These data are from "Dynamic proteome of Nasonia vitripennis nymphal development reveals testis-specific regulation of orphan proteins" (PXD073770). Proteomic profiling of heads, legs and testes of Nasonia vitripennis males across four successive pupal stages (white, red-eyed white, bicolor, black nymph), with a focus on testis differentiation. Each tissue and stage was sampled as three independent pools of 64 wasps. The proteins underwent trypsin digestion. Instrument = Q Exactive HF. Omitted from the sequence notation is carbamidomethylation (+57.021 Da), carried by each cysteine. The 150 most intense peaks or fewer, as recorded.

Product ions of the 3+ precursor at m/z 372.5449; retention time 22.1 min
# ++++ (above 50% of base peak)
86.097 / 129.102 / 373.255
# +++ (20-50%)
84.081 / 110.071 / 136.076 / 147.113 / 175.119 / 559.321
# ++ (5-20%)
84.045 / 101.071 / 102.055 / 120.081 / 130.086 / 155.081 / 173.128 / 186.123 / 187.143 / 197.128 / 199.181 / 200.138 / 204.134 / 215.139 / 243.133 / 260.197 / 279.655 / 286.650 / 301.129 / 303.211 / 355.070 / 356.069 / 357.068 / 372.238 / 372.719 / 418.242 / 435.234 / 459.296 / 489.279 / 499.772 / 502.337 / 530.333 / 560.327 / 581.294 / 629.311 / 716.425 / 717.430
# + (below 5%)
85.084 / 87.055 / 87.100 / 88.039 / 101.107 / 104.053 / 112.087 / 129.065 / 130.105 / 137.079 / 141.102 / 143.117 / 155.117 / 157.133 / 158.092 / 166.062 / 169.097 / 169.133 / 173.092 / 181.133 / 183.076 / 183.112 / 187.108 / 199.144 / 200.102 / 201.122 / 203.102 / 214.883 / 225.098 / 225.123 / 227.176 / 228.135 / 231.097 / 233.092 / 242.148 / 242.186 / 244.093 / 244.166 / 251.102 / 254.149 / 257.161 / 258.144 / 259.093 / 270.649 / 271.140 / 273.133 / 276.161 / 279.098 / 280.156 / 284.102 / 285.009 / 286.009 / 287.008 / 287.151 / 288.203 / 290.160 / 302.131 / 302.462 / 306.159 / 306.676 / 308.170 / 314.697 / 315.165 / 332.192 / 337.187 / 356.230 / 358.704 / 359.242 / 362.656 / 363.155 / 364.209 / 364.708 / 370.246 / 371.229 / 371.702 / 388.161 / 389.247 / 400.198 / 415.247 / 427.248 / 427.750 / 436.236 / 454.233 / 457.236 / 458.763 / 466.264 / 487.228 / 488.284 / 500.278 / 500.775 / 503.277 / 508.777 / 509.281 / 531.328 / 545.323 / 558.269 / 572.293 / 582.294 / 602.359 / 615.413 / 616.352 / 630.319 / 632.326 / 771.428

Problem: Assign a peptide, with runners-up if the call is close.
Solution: {"VYHSVAAQLK": "99%"}

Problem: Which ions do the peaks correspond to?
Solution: 129.102 y(1)-H2O+; 86.097 Imm-L/I; 136.076 Imm-Y; 147.113 y(1)+; 84.081 Imm-K-NH3; 110.071 Imm-H; 716.425 y(7)+; 260.197 y(2)+; 130.086 y(1)-NH3+; 84.045 Imm-Q-NH3; 530.333 y(5)+; 717.430 y(7)+ M+1; 459.296 y(4)+; 101.071 Imm-Q; 418.242 y(8)-H2O++; 499.772 y(9)-H2O++; 427.248 y(8)++; 271.140 internal AAQ; 130.105 y(1)-H2O+ M+1; 508.777 y(9)++; 500.278 y(9)-H2O++ M+1; 400.198 b(3)+; 87.100 Imm-L/I M+1; 101.107 Imm-K; 242.186 y(2)-H2O+; 388.161 internal YHS; 487.228 b(4)+; 509.281 y(9)++ M+1; 85.084 Imm-K-NH3 M+1; 137.079 Imm-Y M+1; 370.246 y(3)-H2O+; 427.750 y(8)++ M+1; 500.775 y(9)-H2O++ M+2; 242.148 internal VAA; 258.144 internal SVA

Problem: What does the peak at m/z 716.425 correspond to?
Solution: The signal at m/z 716.425 corresponds to y(7)+, namely the last 7 residues (SVAAQLK), charge 1+.

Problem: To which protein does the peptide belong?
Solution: Lipid storage droplets surface-binding protein 1 (A0A7M7QJV7), residues 970 to 979; the same sequence is also encoded elsewhere (other genes: 1).